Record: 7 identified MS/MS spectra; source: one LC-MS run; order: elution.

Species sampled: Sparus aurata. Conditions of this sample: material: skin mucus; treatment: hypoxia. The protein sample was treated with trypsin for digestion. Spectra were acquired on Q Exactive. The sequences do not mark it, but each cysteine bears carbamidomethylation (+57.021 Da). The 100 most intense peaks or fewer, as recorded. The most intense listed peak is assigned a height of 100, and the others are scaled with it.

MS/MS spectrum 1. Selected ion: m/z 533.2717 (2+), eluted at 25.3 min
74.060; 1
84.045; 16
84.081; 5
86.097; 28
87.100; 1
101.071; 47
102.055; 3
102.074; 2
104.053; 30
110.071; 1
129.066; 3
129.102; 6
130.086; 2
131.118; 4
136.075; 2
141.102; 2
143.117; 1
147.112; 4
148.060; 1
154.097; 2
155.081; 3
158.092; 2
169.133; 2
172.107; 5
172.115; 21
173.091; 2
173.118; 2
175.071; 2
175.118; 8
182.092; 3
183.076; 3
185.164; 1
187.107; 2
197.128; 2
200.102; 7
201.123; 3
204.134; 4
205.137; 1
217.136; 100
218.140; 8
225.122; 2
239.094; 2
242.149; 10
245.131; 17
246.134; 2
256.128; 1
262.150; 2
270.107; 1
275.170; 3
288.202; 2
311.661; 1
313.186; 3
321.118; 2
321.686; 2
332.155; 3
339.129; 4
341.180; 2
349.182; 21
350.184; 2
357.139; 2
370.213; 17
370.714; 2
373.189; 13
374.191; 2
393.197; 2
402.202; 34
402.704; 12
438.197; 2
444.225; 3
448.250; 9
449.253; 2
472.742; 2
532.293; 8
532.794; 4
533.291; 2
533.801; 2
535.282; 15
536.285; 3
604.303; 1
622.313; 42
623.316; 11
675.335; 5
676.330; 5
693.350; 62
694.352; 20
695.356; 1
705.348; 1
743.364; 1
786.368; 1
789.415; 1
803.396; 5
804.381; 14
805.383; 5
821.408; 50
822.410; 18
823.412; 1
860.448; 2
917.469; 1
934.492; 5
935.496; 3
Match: MLQASSVSSR
Match probability: 99%
Assigned peaks:
y1	175.118
y2	262.150
y3	349.182
y4	448.250
y5	535.282
y6	622.313
y6++	311.661
y7	693.350
y8	821.408
y9	934.492
b2	245.131
b3	373.189
b4	444.225
y1-NH3	158.092
y3-NH3	332.155
y6-H2O	604.303
y7-H2O	675.335
y7-NH3	676.330
y8-H2O	803.396
y8-H2O++	402.202
y9-NH3	917.469
a2	217.136
int QA-CO	172.107
int SS	175.071
int SV	187.107
int QA	200.102
int LQ	242.149
int LQA	313.186
imm. Q-NH3	84.045
imm. L/I	86.097
imm. Q	101.071
imm. M	104.053
imm. L/I iso1	87.100
imm. Q iso1	102.074
a2 iso1	218.140
b2 iso1	246.134
y3 iso1	350.184
b3 iso1	374.191
y8-H2O++ iso1	402.704
y4 iso1	449.253
y5 iso1	536.285
y6 iso1	623.316
y7 iso1	694.352
y7 iso2	695.356
y8 iso1	822.410
y8 iso2	823.412
y9 iso1	935.496

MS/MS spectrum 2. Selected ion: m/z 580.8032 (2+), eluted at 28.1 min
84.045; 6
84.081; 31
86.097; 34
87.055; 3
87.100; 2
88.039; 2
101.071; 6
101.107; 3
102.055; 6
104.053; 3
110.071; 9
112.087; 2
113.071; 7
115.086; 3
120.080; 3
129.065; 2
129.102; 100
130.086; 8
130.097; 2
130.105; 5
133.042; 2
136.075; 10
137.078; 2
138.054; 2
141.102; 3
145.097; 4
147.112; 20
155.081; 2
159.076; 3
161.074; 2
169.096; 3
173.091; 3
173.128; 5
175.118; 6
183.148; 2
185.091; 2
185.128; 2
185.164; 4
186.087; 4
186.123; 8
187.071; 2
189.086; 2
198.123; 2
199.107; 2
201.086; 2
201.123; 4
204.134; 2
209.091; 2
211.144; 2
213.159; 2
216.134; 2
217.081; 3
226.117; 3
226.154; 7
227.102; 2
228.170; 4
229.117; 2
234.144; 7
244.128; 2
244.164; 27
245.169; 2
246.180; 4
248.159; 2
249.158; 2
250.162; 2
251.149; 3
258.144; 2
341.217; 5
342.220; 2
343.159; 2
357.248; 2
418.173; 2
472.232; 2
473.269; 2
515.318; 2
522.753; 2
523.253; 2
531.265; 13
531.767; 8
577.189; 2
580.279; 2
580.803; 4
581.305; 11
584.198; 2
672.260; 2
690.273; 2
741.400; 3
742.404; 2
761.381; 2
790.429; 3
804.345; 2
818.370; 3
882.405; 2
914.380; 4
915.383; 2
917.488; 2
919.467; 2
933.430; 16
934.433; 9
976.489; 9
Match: VKGDMDASLPK
Match probability: 99%
Assigned peaks:
y1	147.112
y2	244.164
y3	357.248
y5	515.318
y7	761.381
y9	933.430
b2	228.170
b8	804.345
y1-H2O	129.102
y1-NH3	130.086
y2-H2O	226.154
y5-H2O++	249.158
y10-NH3++	522.753
b2-NH3	211.144
parent++	580.803
imm. K-NH3	84.081
imm. L/I	86.097
imm. D	88.039
imm. K	101.107
imm. M	104.053
imm. L/I iso1	87.100
y1-H2O iso1	130.105
y2 iso1	245.169
y10-NH3++ iso1	523.253
y9 iso1	934.433

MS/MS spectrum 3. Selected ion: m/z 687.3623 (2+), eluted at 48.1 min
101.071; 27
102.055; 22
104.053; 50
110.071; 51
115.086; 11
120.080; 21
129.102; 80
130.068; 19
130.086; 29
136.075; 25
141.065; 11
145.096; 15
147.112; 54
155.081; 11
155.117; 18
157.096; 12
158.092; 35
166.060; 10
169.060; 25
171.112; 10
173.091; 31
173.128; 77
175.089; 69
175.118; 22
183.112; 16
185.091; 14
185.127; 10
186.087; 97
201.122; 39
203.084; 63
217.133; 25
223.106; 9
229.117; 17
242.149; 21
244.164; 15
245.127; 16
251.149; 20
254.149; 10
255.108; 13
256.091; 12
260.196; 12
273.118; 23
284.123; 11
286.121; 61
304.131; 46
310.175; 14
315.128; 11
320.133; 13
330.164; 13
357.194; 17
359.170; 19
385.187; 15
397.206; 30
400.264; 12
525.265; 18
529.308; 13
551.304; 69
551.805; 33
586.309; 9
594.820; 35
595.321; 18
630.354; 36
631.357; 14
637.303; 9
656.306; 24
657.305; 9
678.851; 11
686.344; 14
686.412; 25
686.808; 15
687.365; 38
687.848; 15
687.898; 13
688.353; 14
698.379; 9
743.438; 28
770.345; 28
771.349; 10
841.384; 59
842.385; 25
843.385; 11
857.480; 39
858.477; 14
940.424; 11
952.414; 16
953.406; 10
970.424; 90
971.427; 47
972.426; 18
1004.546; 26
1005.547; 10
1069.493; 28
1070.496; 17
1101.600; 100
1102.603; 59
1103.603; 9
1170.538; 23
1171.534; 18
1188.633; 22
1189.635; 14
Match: NASPFNLTERPK
Match probability: 99%
Assigned peaks:
y1	147.112
y2	244.164
y3	400.264
y4	529.308
y5	630.354
y6	743.438
y7	857.480
y8	1004.546
y9	1101.600
y9++	551.304
y10	1188.633
y10++	594.820
b2	186.087
b3	273.118
y1-H2O	129.102
y1-NH3	130.086
y10-NH3++	586.309
b2-NH3	169.060
b3-H2O	255.108
b3-NH3	256.091
a2	158.092
parent-NH3++	678.851
int PFN	359.170
imm. E	102.055
imm. F	120.080
y9++ iso1	551.805
y10++ iso1	595.321
y5 iso1	631.357
y7 iso1	858.477
y8 iso1	1005.547
y9 iso1	1102.603
y9 iso2	1103.603
y10 iso1	1189.635

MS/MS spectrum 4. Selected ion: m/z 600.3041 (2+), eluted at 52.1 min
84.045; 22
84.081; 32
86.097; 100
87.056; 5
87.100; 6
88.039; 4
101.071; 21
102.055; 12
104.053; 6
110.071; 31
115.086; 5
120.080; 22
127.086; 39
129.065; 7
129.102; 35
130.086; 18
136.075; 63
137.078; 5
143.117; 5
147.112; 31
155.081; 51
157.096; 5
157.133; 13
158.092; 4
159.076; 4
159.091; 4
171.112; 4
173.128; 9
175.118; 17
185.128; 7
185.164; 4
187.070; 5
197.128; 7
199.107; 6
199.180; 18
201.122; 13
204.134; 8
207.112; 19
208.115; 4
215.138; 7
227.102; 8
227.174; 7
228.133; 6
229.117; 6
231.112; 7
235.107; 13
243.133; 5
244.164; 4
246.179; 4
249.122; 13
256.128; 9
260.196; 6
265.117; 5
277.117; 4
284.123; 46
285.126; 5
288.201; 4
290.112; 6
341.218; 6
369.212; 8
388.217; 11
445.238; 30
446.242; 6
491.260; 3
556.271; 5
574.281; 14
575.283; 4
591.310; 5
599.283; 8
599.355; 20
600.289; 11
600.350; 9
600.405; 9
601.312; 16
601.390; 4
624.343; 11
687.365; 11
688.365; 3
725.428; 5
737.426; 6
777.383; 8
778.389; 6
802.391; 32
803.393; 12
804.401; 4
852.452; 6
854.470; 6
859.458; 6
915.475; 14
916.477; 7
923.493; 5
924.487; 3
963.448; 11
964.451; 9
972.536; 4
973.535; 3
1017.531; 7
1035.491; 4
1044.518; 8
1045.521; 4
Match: EFADLSAYRK
Match probability: 85%
Alternatives: another sequence or form - 15%
Assigned peaks:
y1	147.112
y5	624.343
y6	737.426
y7	852.452
y8	923.493
b2	277.117
y1-H2O	129.102
y1-NH3	130.086
b9-H2O	1035.491
a1	102.055
a2	249.122
imm. E-H2O	84.045
imm. K-NH3	84.081
imm. L/I	86.097
imm. D	88.039
imm. F	120.080
imm. Y	136.075
imm. L/I iso1	87.100
imm. Y iso1	137.078
Likely also present: GPEIDIEGPSGK (2+), giving b2 155.081, y2 204.134, b3 284.123, y4 388.217, y5 445.238, y6 574.281, y7 687.365, y8 802.391, y9 915.475, y10 1044.518

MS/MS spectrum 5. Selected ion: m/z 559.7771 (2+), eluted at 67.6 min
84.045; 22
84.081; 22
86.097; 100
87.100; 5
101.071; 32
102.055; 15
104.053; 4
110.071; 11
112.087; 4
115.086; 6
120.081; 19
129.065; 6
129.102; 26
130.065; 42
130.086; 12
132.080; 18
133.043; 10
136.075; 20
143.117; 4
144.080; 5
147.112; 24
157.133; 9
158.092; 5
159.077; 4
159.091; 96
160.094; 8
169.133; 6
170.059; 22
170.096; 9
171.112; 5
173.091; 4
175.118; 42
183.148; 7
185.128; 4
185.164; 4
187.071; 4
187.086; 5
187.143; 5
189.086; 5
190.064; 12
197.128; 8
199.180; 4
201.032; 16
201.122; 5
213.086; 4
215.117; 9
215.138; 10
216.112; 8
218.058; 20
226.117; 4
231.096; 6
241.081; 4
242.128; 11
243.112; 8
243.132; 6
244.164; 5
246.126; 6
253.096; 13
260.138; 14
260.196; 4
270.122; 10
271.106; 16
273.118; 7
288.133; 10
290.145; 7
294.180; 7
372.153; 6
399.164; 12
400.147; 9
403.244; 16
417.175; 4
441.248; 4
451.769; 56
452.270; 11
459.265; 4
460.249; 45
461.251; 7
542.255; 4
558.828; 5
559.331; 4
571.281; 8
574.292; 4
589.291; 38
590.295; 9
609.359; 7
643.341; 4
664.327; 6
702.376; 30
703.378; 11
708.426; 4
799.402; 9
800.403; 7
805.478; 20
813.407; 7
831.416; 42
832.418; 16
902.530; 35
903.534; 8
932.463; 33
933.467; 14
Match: WTEIEGIDR
Match probability: 99%
Assigned peaks:
y1	175.118
y2	290.145
y4	460.249
y5	589.291
y6	702.376
y7	831.416
y8	932.463
b2	288.133
b3	417.175
y1-NH3	158.092
y2-NH3	273.118
y5-H2O	571.281
y7-H2O	813.407
b2-H2O	270.122
b3-H2O	399.164
a2	260.138
imm. E-H2O	84.045
imm. L/I	86.097
imm. E	102.055
imm. R-NH3	112.087
imm. W	159.091
imm. L/I iso1	87.100
imm. W iso1	160.094
y4 iso1	461.251
y5 iso1	590.295
y6 iso1	703.378
y7 iso1	832.418
y8 iso1	933.467

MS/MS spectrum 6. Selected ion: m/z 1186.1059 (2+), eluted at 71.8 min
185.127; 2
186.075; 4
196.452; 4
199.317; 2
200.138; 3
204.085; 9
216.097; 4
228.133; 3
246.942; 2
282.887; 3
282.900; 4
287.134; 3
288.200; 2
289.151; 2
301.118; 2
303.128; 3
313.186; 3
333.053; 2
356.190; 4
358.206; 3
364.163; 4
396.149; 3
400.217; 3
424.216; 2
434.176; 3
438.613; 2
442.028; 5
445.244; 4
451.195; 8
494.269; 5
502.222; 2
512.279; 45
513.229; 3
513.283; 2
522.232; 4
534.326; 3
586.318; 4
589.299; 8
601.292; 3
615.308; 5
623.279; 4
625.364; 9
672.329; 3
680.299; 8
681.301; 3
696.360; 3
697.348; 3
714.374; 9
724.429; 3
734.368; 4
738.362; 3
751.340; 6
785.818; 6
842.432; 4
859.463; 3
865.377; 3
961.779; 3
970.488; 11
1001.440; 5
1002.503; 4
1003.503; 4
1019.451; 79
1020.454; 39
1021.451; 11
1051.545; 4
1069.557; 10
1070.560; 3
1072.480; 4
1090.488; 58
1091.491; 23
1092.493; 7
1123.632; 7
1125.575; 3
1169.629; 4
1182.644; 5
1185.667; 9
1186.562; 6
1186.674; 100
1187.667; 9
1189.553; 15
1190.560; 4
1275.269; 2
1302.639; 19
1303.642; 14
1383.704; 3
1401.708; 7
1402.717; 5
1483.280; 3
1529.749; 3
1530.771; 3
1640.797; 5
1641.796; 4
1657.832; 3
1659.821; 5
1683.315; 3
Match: LAQSSQVQQVLVAPGNAGTASCGK
Match probability: 99%
Assigned peaks:
y3	364.163
y4	451.195
y5	522.232
y6	623.279
y7	680.299
y8	751.340
y9	865.377
y11	1019.451
y12	1090.488
y13	1189.553
y14	1302.639
y15	1401.708
y17	1657.832
b2	185.127
b3	313.186
b4	400.217
b6	615.308
b7	714.374
b8	842.432
b9	970.488
b10	1069.557
b11	1182.644
y11-H2O	1001.440
y12-H2O	1072.480
y15-H2O	1383.704
y17-NH3	1640.797
b7-H2O	696.360
b7-NH3	697.348
b10-H2O	1051.545
int QV-CO	200.138
int QS	216.097
int QV	228.133
int AQS	287.134
int QSS	303.128
int QVQ	356.190
y7 iso1	681.301
y11 iso1	1020.454
y11 iso2	1021.451
b10 iso1	1070.560
y12 iso1	1091.491
y12 iso2	1092.493
y13 iso1	1190.560
y14 iso1	1303.642
y15 iso1	1402.717
y17-NH3 iso1	1641.796

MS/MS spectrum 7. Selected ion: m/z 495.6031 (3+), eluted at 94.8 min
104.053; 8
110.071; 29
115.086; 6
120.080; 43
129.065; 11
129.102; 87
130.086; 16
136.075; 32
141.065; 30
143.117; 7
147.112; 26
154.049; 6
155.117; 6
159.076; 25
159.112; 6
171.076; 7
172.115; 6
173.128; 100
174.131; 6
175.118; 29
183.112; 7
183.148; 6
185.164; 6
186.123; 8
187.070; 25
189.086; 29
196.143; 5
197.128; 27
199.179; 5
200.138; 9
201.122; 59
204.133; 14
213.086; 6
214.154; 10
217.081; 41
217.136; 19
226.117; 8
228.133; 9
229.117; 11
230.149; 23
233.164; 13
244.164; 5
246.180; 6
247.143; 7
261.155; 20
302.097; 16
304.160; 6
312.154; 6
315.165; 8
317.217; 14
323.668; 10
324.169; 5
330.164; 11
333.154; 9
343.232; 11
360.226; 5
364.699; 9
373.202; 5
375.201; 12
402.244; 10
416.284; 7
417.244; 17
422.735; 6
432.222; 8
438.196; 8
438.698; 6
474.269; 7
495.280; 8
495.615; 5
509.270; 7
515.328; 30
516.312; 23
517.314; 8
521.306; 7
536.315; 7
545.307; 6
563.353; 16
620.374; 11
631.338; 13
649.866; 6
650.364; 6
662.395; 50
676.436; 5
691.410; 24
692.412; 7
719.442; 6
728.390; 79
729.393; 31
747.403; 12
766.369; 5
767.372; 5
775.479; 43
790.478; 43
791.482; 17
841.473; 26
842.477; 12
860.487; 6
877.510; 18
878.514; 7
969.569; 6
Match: ADDLTKLPDVLER
Match probability: 99%
Assigned peaks:
y1	175.118
y2	304.160
y3	417.244
y4	516.312
y5	631.338
y6	728.390
y6++	364.699
y7	841.473
y8	969.569
y11++	649.866
b2	187.070
b3	302.097
a2	159.076
y4 iso1	517.314
y11++ iso1	650.364
y6 iso1	729.393
y7 iso1	842.477
Likely also present: LSNIFVIGK (2+), giving y1 147.112, b2 201.122, y2 204.133, b3 315.165, y3 317.217, y4 416.284, y5 563.353, y6 676.436, y7 790.478, y8 877.510